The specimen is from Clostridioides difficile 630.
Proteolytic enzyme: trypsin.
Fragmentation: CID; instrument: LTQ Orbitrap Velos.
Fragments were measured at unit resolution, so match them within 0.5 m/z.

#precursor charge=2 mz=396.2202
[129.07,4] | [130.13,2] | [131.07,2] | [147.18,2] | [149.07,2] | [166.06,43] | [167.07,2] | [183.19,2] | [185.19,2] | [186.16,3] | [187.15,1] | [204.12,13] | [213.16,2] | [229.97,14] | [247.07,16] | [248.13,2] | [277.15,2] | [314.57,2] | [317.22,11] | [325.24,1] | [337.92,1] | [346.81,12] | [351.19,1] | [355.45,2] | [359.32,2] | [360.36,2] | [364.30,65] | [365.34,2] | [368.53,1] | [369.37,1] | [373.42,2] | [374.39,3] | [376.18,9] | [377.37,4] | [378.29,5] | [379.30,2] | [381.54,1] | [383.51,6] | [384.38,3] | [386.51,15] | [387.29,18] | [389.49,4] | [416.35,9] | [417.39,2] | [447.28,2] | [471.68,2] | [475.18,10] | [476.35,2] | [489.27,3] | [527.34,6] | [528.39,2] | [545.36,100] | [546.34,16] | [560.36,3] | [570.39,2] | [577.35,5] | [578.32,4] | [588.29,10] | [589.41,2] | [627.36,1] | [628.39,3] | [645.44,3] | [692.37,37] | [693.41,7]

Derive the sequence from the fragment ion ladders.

Precursor neutral mass is 790.426 Da (m/z 396.2202, charge state 2+).

y series read C-terminus first; origin at water plus a proton (19.018):
y1 147.18: +128.16 = K/Q
y2 204.12: +56.94 = G
y3 317.22: +113.10 = L/I
y4 416.35: +99.13 = V
y5 545.36: +129.01 = E
y6 692.37: +147.01 = possibly F, or M(+15.99)
From the final y ion to the full peptide (MH+): 99.06 = V

b series, reading in from the N-terminus, initial value a proton (1.007):
b2 247.07: +246.06 = a gap (could be D + M, or F + V, or M(+15.99) + V, in either order)
b3 376.18: +129.11 = E
b4 475.18: +99.00 = V
b5 588.29: +113.11 = L/I
b6 645.44: +57.15 = G
From: last b ion; to: whole peptide (MH+ - H2O); difference: 127.98 = K/Q

The steps fix V(147.01 Da)EVLG(K/Q), where a mass stands for residues that they leave open. Leu and Ile weigh the same, so both are written L.

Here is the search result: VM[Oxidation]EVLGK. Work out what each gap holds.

M[Oxidation] accounts for the 147.01 gap (calc. 147.035).
Whole peptide: calculated 790.426 Da, measured 790.426.

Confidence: 99%
Ion assignments:
ion	m/z
y1-H2O	129.07
y1	147.18
y2-H2O	186.16
y2	204.12
b2	247.07
y3	317.22
y6++	346.81
b3	376.18
precursor-H2O++	387.29
y4	416.35
y4 isotope	417.39
a4	447.28
b4	475.18
b4 isotope	476.35
y5-H2O	527.34
y5	545.36
y5 isotope	546.34
b5-H2O	570.39
b5	588.29
b5 isotope	589.41
b6	645.44
y6	692.37
y6 isotope	693.41